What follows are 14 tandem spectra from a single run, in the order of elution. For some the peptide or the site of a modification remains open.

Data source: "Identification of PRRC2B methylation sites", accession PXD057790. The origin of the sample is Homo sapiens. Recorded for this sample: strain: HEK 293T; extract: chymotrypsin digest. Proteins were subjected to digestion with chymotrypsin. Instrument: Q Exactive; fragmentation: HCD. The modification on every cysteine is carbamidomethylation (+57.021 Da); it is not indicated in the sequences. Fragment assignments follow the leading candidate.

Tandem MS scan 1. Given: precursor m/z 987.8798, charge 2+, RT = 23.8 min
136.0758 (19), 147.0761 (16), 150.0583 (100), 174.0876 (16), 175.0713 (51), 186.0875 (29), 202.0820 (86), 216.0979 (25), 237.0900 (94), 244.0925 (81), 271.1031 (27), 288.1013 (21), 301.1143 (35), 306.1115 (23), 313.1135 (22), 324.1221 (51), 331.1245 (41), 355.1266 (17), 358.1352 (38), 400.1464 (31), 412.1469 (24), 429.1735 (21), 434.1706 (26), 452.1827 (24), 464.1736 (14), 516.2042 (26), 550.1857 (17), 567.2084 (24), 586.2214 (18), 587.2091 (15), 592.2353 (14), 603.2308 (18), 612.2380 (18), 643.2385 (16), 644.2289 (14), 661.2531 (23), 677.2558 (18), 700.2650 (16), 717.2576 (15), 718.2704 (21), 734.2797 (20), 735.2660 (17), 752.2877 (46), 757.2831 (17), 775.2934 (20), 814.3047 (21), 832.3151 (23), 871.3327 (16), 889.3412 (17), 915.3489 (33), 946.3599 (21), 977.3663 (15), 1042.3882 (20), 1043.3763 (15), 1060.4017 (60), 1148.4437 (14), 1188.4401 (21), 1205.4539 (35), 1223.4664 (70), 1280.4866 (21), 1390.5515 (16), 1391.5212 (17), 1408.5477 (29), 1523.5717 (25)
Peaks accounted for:
150.0583,y1 +M
237.0900,y2 +S
324.1221,y3 +S
452.1827,y4 +Q
567.2084,y5 +D
752.2877,y7 +GQ
915.3489,y8 +Y
202.0820,b2 +NS
661.2531,b9
718.2704,b10 +G
775.2934,b11 +G
832.3151,b12 +G
889.3412,b13 +G
946.3599,b14 +G
1060.4017,b15 +N
1223.4664,b16 +Y
1280.4866,b17 +G
1408.5477,b18 +Q
1523.5717,b19 +D
306.1115,y3-H2O
434.1706,y4-H2O
550.1857,y5-NH3
677.2558,y6-H2O
734.2797,y7-H2O
735.2660,y7-NH3
271.1031,b3-H2O
358.1352,b4-H2O
586.2214,b8-H2O
587.2091,b8-NH3
643.2385,b9-H2O
644.2289,b9-NH3
700.2650,b10-H2O
757.2831,b11-H2O
814.3047,b12-H2O
871.3327,b13-H2O
1042.3882,b15-H2O
1043.3763,b15-NH3
1205.4539,b16-H2O
1391.5212,b18-NH3
174.0876,a2
147.0761,int SS-CO
175.0713,int SS
186.0875,int GQ
216.0979,int QS
244.0925,int QD
301.1143,int GQD
313.1135,int DQS-H2O
331.1245,int DQS
429.1735,int GQDQ
464.1736,int YGQD
136.0758,imm(Y)
Possible sequences:
1) NSSSGGGGGGGGGGNYGQDQSSM, 95%

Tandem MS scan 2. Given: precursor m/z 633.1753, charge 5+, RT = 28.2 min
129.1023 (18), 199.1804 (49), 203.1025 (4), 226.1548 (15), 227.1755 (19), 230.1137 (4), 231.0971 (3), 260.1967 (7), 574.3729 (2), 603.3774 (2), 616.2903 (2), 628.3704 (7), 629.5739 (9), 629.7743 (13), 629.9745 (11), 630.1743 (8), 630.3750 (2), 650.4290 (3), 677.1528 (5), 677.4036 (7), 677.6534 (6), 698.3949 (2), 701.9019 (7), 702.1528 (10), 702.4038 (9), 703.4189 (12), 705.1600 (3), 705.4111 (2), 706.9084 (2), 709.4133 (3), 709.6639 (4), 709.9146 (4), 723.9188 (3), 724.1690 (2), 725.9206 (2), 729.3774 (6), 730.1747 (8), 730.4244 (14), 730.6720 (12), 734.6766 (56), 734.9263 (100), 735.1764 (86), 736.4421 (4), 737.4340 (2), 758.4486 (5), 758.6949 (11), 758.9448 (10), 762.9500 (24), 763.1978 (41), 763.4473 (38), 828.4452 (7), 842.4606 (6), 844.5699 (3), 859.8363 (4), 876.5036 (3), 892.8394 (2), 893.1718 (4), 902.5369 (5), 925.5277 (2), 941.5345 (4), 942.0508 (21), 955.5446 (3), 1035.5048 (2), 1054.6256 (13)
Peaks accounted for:
260.1967,y2 +KL
603.3774,y5 +SQK
650.4290,y11 2+
942.0508,y16 2+
628.3704,y16 3+
703.4189,y18 3+ +PK
736.4421,y19 3+ +V
859.8363,y22 3+ +EQI
902.5369,y23 3+ +K
227.1755,b2 +IL
842.4606,b7
955.5446,b8 +I
925.5277,b24 3+
199.1804,a2
629.5739,prec-H2O 5+
629.7743,prec-NH3 5+
1054.6256,prec 3+
629.9745,prec-NH3 5+ iso1
630.1743,prec-NH3 5+ iso2
630.3750,prec-NH3 5+ iso3
Possible sequences:
1) ILTEKEQIVPKPEEEVAQKKKISQKKL, 90%

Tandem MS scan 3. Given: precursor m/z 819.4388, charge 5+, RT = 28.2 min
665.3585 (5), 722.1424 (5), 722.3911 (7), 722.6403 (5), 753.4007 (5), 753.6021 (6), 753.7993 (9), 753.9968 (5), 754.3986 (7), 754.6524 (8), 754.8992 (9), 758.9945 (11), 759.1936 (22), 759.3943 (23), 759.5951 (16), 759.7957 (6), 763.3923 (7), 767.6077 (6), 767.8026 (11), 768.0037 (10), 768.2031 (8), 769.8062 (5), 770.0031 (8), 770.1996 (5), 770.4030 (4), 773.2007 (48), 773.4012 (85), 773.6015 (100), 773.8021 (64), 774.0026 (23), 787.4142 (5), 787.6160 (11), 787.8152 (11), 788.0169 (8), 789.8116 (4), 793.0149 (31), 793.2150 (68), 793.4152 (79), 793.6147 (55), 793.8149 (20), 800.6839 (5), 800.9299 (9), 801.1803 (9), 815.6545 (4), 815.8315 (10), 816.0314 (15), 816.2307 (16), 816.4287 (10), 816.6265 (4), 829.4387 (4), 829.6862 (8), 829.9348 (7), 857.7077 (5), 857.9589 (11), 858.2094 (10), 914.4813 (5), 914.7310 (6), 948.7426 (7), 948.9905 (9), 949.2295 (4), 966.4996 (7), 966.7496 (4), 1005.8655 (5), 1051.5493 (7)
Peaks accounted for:
665.3585,y6
763.3923,b13 2+
754.3986,b13-H2O 2+
815.8315,prec-NH3 5+
754.8992,b13-H2O 2+ iso1
816.0314,prec-NH3 5+ iso1
816.2307,prec-NH3 5+ iso2
816.4287,prec-NH3 5+ iso3
Possible sequences:
1) QRKAVVVCPKDEDYKQRTQKKAEVEGKDLPEHAVL as its M+1 isotope, 50%
2) something else, 50%

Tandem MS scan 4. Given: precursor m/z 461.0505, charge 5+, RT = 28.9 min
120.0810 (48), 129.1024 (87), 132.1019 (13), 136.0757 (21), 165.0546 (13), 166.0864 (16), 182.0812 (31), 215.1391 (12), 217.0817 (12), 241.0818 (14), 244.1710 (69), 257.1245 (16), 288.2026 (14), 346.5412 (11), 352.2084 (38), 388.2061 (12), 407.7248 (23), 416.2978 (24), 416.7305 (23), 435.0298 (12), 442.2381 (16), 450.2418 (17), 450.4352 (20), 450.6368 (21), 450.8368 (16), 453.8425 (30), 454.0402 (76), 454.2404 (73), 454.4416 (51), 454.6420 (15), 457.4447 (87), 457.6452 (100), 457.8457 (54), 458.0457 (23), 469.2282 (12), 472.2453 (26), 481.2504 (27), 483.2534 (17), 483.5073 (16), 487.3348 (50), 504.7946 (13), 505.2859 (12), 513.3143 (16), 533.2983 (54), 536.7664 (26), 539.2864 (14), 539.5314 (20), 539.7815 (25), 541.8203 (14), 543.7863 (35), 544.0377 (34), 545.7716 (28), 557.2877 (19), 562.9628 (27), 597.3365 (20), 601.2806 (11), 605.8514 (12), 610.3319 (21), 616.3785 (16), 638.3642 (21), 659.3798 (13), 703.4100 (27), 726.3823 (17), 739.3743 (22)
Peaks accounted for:
132.1019,y1 +L
288.2026,y2 +R
416.2978,y3 +K
487.3348,y4 +A
244.1710,y4 2+
616.3785,y5 +E
703.4100,y6 +S
352.2084,y6 2+
416.7305,y7 2+ +E
481.2504,y8 2+ +E
545.7716,y9 2+ +E
562.9628,y14 3+
541.8203,b9 2+
605.8514,b10 2+ +Q
407.7248,y7-H2O 2+
472.2453,y8-H2O 2+
536.7664,y9-H2O 2+
469.2282,b4-NH3
597.3365,b10-NH3 2+
726.3823,b12-NH3 2+
457.4447,prec-NH3 5+
457.6452,prec-NH3 5+ iso1
457.8457,prec-NH3 5+ iso2
458.0457,prec-NH3 5+ iso3
Possible sequences:
1) KLEDKQRLAQEEESEAKRL as its M+1 isotope, 99%

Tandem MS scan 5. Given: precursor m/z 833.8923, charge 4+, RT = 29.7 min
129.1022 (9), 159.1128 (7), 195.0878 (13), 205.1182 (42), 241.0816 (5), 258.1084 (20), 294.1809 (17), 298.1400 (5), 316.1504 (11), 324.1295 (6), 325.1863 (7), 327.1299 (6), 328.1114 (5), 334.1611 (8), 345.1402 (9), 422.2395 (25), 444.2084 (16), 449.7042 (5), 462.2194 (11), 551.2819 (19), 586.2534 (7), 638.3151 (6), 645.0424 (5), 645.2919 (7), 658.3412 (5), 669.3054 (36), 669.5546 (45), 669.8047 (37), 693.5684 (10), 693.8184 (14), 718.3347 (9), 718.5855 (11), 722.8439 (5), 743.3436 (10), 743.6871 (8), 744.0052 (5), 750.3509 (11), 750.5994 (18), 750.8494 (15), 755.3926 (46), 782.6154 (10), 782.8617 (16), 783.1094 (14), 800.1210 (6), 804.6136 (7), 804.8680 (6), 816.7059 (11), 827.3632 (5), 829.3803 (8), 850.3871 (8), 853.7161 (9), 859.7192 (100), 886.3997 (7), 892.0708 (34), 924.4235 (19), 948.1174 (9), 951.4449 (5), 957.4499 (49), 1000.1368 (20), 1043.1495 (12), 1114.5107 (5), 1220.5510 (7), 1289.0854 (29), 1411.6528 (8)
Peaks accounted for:
205.1182,y2 +SV
334.1611,y3 +E
462.2194,y4 +Q
658.3412,y6 +PV
755.3926,y7 +P
195.0878,b2 +HG
324.1295,b3 +E
827.3632,b9
449.7042,b10 2+ +A
586.2534,b13 2+ +TGD
829.3803,b18 2+
1114.5107,b23 2+
743.3436,b23 3+
816.7059,b25 3+ +GY
1289.0854,b26 2+ +E
859.7192,b26 3+
892.0708,b27 3+ +P
924.4235,b28 3+ +P
957.4499,b29 3+ +V
1000.1368,b30 3+ +Q
1043.1495,b31 3+ +E
316.1504,y3-H2O
444.2084,y4-H2O
258.1084,int QE
294.1809,int PPV
325.1863,int PVQ
327.1299,int QES-H2O
345.1402,int QES
422.2395,int PPVQ
551.2819,int PPVQE
638.3151,int PPVQES
Possible sequences:
1) HGEGSSSGKATGDETGAKVERADGYEPPVQESV as its M+1 isotope, 90%

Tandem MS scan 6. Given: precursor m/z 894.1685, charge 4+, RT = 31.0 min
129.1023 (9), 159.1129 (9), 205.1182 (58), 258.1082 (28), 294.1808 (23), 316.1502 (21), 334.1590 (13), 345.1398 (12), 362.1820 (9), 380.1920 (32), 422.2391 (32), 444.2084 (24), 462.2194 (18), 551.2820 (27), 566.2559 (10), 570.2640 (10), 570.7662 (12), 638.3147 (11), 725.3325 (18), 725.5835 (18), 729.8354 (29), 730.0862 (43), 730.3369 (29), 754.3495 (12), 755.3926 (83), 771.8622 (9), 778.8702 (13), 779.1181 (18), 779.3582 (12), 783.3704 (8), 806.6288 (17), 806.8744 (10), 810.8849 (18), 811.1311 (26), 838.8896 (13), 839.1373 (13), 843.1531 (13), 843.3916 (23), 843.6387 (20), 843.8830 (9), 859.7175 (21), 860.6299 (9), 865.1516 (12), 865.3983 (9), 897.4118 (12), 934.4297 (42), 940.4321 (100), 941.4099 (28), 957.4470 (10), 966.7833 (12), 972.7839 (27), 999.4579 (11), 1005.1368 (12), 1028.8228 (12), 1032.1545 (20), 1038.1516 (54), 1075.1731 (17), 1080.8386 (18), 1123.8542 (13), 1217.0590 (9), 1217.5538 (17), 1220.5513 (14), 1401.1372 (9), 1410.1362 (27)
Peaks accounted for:
205.1182,y2 +SV
334.1590,y3 +E
462.2194,y4 +Q
755.3926,y7 +PPV
380.1920,b3 +ELH
566.2559,b5 +GE
570.7662,b12 2+
897.4118,b27 3+
1410.1362,b28 2+ +E
940.4321,b28 3+
972.7839,b29 3+ +P
1005.1368,b30 3+ +P
1038.1516,b31 3+ +V
1080.8386,b32 3+ +Q
1123.8542,b33 3+ +E
316.1502,y3-H2O
444.2084,y4-H2O
779.3582,y14-H2O 2+
362.1820,b3-H2O
1401.1372,b28-H2O 2+
258.1082,int QE
294.1808,int PPV
345.1398,int QES
422.2391,int PPVQ
551.2820,int PPVQE
638.3147,int PPVQES
Possible sequences:
1) ELHGEGSSSGKATGDETGAKVERADGYEPPVQESV, 90%

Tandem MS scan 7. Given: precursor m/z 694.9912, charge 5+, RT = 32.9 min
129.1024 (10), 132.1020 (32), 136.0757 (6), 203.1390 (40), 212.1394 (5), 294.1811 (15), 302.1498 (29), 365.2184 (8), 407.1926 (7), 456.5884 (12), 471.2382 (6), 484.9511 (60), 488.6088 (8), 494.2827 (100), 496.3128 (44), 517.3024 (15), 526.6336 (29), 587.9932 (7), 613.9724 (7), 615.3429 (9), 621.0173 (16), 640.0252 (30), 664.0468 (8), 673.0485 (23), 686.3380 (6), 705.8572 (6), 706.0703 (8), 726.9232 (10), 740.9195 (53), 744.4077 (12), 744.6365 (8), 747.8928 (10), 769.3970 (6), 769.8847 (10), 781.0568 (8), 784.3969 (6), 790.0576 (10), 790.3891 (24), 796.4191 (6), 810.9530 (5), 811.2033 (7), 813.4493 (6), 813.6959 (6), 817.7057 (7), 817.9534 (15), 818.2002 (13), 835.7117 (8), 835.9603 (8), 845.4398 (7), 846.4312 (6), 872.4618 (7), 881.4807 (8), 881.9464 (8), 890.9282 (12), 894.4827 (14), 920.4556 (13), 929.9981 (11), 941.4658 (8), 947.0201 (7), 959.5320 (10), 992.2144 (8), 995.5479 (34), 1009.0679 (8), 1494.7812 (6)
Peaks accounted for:
132.1020,y1 +L
203.1390,y2 +A
496.3128,y5 +PPV
947.0201,y18 2+
995.5479,y19 2+ +P
872.4618,b7
456.5884,b11 3+
740.9195,b12 2+ +L
494.2827,b12 3+
526.6336,b13 3+ +P
881.4807,b15 2+ +PS
587.9932,b15 3+
621.0173,b16 3+ +V
959.5320,b17 2+ +G
640.0252,b17 3+
1009.0679,b18 2+ +V
673.0485,b18 3+
706.0703,b19 3+ +V
744.4077,b20 3+ +D
992.2144,b26 3+
294.1811,int PPV
365.2184,int PPVA
Possible sequences:
1) RKESQKDRKNPLPPSVGVVDKKEETQPPVAL as its M+1 isotope, 90%

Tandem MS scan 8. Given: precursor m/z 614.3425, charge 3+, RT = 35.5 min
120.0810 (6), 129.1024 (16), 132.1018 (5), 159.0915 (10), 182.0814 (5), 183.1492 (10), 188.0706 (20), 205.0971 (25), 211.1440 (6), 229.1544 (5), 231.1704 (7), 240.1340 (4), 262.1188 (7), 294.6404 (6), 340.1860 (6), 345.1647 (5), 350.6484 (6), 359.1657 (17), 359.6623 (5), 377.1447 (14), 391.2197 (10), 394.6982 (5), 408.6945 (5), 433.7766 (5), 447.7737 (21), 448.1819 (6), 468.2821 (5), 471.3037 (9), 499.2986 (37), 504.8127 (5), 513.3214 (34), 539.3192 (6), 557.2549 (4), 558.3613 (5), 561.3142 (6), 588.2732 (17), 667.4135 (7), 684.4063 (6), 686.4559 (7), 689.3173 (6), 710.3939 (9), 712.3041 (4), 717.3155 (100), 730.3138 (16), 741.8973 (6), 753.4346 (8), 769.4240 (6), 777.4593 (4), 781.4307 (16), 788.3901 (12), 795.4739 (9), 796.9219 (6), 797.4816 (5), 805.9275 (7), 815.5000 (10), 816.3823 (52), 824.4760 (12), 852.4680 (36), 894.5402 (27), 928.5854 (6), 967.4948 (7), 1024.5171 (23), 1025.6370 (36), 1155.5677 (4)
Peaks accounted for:
132.1018,y1 +L
231.1704,y2 +V
558.3613,y5 +AKQ
686.4559,y6 +K
815.5000,y7 +E
928.5854,y8 +L
1025.6370,y9 +P
513.3214,y9 2+
359.1657,b3 +SRD
588.2732,b5 +TQ
294.6404,b5 2+
717.3155,b6 +E
816.3823,b7 +V
408.6945,b7 2+
1155.5677,b10 +PLE
741.8973,b13 2+ +KAK
805.9275,b14 2+ +Q
797.4816,y7-H2O
504.8127,y9-NH3 2+
350.6484,b6-NH3 2+
796.9219,b14-H2O 2+
689.3173,a6
788.3901,a7
183.1492,int PL-CO
211.1440,int PL
340.1860,int PLE
468.2821,int PLEK
539.3192,int PLEKA
667.4135,int PLEKAK
Possible sequences:
1) SRDTQEVPLEKAKQVL, 99%

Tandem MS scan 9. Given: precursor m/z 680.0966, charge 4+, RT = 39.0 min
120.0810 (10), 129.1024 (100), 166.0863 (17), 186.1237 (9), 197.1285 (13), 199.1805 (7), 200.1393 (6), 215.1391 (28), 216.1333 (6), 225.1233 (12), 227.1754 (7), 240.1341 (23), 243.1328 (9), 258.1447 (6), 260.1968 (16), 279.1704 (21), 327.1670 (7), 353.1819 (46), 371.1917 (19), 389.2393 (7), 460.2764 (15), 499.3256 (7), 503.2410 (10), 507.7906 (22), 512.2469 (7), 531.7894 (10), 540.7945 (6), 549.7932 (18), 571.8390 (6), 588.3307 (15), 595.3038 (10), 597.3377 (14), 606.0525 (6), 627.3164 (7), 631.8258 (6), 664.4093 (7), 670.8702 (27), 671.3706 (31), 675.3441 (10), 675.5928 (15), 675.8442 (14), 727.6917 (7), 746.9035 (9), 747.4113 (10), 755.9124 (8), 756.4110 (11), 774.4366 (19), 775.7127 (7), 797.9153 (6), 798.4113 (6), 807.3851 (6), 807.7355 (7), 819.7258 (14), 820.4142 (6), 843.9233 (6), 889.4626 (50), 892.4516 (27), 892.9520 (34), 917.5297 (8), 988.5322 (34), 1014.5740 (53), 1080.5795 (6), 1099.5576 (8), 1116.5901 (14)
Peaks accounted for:
166.0863,y1 +F
279.1704,y2 +I
664.4093,y6
797.9153,y14 2+
820.4142,y22 3+
258.1447,b2 +EK
512.2469,b9 2+
775.7127,b21 3+
240.1341,b2-H2O
503.2410,b9-H2O 2+
675.3441,prec-H2O 4+
675.5928,prec-NH3 4+
120.0810,imm(F)
675.8442,prec-NH3 4+ iso1
798.4113,y14 2+ iso1
Possible sequences:
1) EKHEDANKAVEEMNGKEISGKIIF as its M+1 isotope, 90%

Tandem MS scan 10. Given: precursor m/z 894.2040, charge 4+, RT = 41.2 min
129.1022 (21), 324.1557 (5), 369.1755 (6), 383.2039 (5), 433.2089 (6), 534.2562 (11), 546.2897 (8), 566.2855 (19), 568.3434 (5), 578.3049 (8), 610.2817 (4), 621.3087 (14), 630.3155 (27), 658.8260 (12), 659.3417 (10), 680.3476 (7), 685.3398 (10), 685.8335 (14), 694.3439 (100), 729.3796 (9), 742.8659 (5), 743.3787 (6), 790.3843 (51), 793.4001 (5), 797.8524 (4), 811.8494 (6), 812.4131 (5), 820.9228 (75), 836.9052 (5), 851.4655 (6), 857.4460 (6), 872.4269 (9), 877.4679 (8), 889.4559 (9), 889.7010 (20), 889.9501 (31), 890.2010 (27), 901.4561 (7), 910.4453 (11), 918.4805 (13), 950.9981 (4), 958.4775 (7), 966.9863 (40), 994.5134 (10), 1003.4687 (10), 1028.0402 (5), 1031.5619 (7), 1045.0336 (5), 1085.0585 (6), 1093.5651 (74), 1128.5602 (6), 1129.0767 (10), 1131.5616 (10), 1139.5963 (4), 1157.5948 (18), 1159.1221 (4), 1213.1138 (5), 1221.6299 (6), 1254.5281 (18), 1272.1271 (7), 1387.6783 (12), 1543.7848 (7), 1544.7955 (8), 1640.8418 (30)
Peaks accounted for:
578.3049,y4
790.3843,y6 +PD
918.4805,y7 +K
1031.5619,y8 +L
1543.7848,y13
1640.8418,y14 +P
820.9228,y14 2+
877.4679,y15 2+ +L
950.9981,y16 2+ +F
994.5134,y17 2+ +S
1045.0336,y18 2+ +T
1093.5651,y19 2+ +P
729.3796,y19 3+
1129.0767,y20 2+ +A
1157.5948,y21 2+ +G
1221.6299,y22 2+ +Q
857.4460,y23 3+ +K
383.2039,b3 +RPE
872.4269,b7
1003.4687,b8 +M
1131.5616,b9 +K
566.2855,b9 2+
630.3155,b10 2+ +Q
658.8260,b11 2+ +G
1387.6783,b12 +A
694.3439,b12 2+
742.8659,b13 2+ +P
793.4001,b14 2+ +T
836.9052,b15 2+ +S
910.4453,b16 2+ +F
966.9863,b17 2+ +L
1128.5602,b20 2+ +PPE
901.4561,y7-NH3
812.4131,y14-NH3 2+
1085.0585,y19-NH3 2+
1213.1138,y22-NH3 2+
621.3087,b10-H2O 2+
685.3398,b12-H2O 2+
685.8335,b12-NH3 2+
958.4775,b17-NH3 2+
889.4559,prec-H2O 4+
889.7010,prec-NH3 4+
324.1557,int PPE
433.2089,int PTSF
546.2897,int PTSFL
610.2817,int PPEASQ
889.9501,prec-NH3 4+ iso1
890.2010,prec-NH3 4+ iso2
1544.7955,y13 iso1
Possible sequences:
1) RPEMKTEMKQGAPTSFLPPEASQLKPDRQQF as its M+1 isotope, 99%

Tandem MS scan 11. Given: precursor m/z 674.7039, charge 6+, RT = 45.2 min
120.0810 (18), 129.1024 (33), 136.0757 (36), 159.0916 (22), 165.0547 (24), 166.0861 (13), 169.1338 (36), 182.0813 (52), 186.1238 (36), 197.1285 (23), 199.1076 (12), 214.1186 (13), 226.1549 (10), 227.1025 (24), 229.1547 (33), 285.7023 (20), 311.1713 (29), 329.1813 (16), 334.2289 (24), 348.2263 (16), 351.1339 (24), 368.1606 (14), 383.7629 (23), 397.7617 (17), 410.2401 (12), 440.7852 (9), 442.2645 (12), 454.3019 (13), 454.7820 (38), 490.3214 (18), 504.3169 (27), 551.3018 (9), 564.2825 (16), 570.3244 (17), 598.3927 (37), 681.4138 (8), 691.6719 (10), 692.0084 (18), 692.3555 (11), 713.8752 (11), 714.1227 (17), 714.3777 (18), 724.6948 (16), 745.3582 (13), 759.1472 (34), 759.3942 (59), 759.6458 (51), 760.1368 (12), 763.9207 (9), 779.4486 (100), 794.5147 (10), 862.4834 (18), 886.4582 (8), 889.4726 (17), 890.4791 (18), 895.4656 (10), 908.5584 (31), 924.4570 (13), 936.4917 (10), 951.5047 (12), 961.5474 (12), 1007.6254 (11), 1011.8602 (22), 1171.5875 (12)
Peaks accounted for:
182.0813,y1 +Y
368.1606,y2 +W
564.2825,y4 +PV
862.4834,y7 +GLK
961.5474,y8 +V
763.9207,y13 2+
936.4917,y24 3+
1011.8602,y26 3+ +PE
129.1024,b2 2+ +KK
598.3927,b5 +EVI
348.2263,b6 2+ +P
794.5147,b7 +V
397.7617,b7 2+
908.5584,b8 +N
454.7820,b8 2+
1007.6254,b9 +V
504.3169,b9 2+
311.1713,int PVN
410.2401,int PVNV
136.0757,imm(Y)
159.0916,imm(W)
Possible sequences:
1) KKEVIPVNVPEAQEEMKEVAKHPKNPEVGLKPVWY as its M+3 isotope, 90%

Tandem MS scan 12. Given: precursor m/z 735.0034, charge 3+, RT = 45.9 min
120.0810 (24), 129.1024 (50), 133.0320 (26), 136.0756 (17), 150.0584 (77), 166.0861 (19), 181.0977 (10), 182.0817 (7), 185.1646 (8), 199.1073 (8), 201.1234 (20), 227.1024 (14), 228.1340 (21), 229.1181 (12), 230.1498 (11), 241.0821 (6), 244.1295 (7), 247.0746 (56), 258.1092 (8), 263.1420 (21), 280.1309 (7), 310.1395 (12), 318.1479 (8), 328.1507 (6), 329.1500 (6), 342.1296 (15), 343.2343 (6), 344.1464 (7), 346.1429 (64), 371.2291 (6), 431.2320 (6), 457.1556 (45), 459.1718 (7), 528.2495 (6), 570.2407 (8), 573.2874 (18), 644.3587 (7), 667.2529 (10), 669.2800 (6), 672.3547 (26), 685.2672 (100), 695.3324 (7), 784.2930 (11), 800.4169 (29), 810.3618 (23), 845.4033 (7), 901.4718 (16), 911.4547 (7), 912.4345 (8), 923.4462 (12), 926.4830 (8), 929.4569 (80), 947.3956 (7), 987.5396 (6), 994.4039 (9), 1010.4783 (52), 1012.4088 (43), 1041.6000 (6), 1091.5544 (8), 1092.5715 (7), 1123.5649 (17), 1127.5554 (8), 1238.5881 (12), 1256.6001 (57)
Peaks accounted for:
150.0584,y1 +M
263.1420,y2 +I
947.3956,y8
371.2291,b3 +KIE
573.2874,b5 +SD
672.3547,b6 +V
800.4169,b7 +Q
929.4569,b8 +E
1127.5554,b10 +PT
1256.6001,b11 +E
911.4547,b8-H2O
912.4345,b8-NH3
1238.5881,b11-H2O
343.2343,a3
644.3587,a6
310.1395,int EPT-H2O
328.1507,int EPT
342.1296,int PED
344.1464,int DDL
457.1556,int PEDD
459.1718,int DDLD
570.2407,int PEDDL
685.2672,int PEDDLD
Possible sequences:
1) KIESDVQEPTEPEDDLDIM, 99%

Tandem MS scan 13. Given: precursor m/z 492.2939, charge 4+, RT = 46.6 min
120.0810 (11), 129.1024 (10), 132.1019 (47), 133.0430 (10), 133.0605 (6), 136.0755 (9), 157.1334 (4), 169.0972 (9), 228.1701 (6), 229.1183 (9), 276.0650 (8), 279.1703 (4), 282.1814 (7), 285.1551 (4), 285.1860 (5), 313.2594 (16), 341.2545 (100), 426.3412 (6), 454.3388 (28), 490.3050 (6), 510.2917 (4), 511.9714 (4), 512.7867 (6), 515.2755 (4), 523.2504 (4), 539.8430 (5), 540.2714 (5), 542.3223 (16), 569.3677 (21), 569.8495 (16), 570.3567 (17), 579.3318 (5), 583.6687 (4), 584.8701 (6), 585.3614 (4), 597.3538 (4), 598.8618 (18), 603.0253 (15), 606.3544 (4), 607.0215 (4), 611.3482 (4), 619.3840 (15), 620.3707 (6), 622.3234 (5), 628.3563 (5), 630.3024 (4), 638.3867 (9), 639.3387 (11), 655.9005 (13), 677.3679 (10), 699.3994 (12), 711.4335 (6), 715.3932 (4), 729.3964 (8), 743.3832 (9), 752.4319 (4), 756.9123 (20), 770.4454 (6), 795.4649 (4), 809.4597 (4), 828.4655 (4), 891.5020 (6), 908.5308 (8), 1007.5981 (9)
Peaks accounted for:
132.1019,y1 +L
770.4454,y7
569.8495,y10 2+ +VRI
619.3840,y11 2+ +V
699.3994,y12 2+ +C
756.9123,y13 2+ +D
228.1701,b2 +K[+42.0470]G
341.2545,b3 +I
454.3388,b4 +I
569.3677,b5 +D
285.1860,b5 2+
729.3964,b6 +C
828.4655,b7 +V
542.3223,b9 2+ +VR
598.8618,b10 2+ +I
711.4335,b12 2+ +PK
579.3318,b15 3+ +EQG
752.4319,y7-H2O
638.3867,b11-H2O 2+
313.2594,a3
426.3412,a4
229.1183,int ID
276.0650,int DC
285.1551,int QGV
515.2755,int CVVR
133.0430,imm(C(cam))
570.3567,y10 2+ iso1
Possible sequences:
1) K[+42.0470]GIIDCVVRIPKEQGVL, 75%
2) something else, 25%

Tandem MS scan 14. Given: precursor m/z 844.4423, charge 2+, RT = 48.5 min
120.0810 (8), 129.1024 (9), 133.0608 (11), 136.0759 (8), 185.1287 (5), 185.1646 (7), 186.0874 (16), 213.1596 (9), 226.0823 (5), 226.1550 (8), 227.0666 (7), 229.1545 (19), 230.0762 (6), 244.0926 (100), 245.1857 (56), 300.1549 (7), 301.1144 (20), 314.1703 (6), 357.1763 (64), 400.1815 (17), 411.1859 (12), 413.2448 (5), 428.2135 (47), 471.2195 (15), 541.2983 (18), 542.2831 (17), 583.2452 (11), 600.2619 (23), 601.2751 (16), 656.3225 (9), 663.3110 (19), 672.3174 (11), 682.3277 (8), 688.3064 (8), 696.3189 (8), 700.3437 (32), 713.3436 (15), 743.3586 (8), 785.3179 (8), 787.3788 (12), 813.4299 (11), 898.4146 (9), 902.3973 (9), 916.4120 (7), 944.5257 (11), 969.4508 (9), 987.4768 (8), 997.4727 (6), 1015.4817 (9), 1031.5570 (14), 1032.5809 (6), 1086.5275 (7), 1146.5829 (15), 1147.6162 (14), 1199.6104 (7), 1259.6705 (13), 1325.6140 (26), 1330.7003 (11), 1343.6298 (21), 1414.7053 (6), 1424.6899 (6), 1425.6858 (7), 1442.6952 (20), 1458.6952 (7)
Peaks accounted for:
245.1857,y2 +LL
944.5257,y9
1031.5570,y10 +S
1146.5829,y11 +D
1259.6705,y12 +L
1330.7003,y13 +A
244.0926,b2 +DQ
357.1763,b3 +L
428.2135,b4 +A
541.2983,b5 +L
656.3225,b6 +D
743.3586,b7 +S
1343.6298,b13
672.3174,b13 2+
1442.6952,b14 +V
226.0823,b2-H2O
227.0666,b2-NH3
411.1859,b4-NH3
1325.6140,b13-H2O
663.3110,b13-H2O 2+
1424.6899,b14-H2O
713.3436,b14-NH3 2+
1414.7053,a14
185.1287,int LA
185.1646,int VL-CO
213.1596,int VL
226.1550,int PK
300.1549,int ALD
601.2751,int PKGCGT
1425.6858,b14-H2O iso1
Possible sequences:
1) DQLALDSPKGCGTVLL as its M+1 isotope, 99%